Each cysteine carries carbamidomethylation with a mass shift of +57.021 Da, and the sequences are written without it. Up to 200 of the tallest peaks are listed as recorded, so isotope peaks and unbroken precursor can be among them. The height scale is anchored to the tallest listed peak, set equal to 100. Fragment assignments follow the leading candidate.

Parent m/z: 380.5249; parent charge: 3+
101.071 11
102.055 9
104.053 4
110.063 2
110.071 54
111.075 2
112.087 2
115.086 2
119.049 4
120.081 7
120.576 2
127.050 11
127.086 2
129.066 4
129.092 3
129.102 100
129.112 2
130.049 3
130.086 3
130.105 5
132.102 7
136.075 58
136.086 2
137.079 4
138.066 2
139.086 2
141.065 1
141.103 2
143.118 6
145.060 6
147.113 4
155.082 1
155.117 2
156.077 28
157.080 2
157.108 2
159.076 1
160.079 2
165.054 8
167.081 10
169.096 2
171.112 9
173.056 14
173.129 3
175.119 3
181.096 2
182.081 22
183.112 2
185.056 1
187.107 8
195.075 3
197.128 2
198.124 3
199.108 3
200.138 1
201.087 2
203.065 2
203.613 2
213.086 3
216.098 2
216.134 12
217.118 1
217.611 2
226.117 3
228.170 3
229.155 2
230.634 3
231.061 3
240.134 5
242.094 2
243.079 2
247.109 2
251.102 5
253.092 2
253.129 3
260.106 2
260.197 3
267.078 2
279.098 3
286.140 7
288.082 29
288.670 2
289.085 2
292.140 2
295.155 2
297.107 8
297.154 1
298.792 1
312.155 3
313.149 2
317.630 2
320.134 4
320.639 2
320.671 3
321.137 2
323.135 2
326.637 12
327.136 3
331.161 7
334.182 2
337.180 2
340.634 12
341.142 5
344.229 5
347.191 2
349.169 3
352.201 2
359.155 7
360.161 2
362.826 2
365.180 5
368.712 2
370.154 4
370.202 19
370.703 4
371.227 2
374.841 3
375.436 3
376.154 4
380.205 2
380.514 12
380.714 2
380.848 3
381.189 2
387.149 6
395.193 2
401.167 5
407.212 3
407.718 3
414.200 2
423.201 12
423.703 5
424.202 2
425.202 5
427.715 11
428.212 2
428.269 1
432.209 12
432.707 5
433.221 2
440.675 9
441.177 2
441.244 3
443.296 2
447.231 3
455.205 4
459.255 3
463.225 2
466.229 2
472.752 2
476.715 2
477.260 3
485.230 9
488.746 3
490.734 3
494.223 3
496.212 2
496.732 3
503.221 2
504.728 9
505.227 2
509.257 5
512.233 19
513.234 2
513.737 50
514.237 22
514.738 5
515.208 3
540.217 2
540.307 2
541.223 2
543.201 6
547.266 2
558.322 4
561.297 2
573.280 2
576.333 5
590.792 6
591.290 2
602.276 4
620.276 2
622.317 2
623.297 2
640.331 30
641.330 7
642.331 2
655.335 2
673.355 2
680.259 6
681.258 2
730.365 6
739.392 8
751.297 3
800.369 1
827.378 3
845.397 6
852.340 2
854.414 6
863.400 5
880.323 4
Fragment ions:
136.075	Y immonium
513.737	y9^2
640.331	y5
288.082	internal GDD
182.081	y1
514.237	y9^2 isotope
370.202	y6^2
512.233	y4
427.715	y7^2
485.230	y8^2
504.728	y9-H2O^2
171.112	b2
297.107	y2
739.392	y6
641.330	y5 isotope
331.161	internal SKD
286.140	b3
143.118	a2
387.149	internal GDDV
854.414	y7
401.167	b4
344.229	internal KSK
425.202	y3
514.738	y9^2 2nd isotope
137.079	Y immonium isotope
370.703	y6^2 isotope
312.155	y5-NH3^2
459.255	internal KSKD
374.841	p-NH3^3
494.223	y4-H2O
320.671	y5^2
279.098	y2-H2O
428.212	y7^2 isotope
505.227	y9-H2O^2 isotope
513.234	y4 isotope
642.331	y5 2nd isotope
476.715	y8-NH3^2
313.149	internal SKD-H2O
289.085	internal GDD isotope
622.317	y5-H2O
623.297	y5-NH3
443.296	internal VKSK
Candidate: LGDDVKSKDY 99%
PTMs: none | Calculated monoisotopic mass: 1138.5506 Da | Cleavages seen: 9 of 9 | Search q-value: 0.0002 | Protein: Bifunctional UDP-N-acetylglucosamine 2-epimerase/N-acetylmannosamine kinase (GNE, Q9Y223) | Location: 205-214 | Species: Homo sapiens | Order taken from the database: none

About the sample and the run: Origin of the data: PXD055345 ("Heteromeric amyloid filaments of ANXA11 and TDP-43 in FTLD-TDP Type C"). Origin (species): Homo sapiens. The sample: material: prefrontal cortex, sarkosyl-insoluble filament extract; clinical group: FTLD-TDP type C; extract: sarkosyl-insoluble, chymotrypsin digest; fraction: 1. Digestion enzyme: chymotrypsin. The fragmentation method was HCD, and the measurements were made on Q Exactive Plus.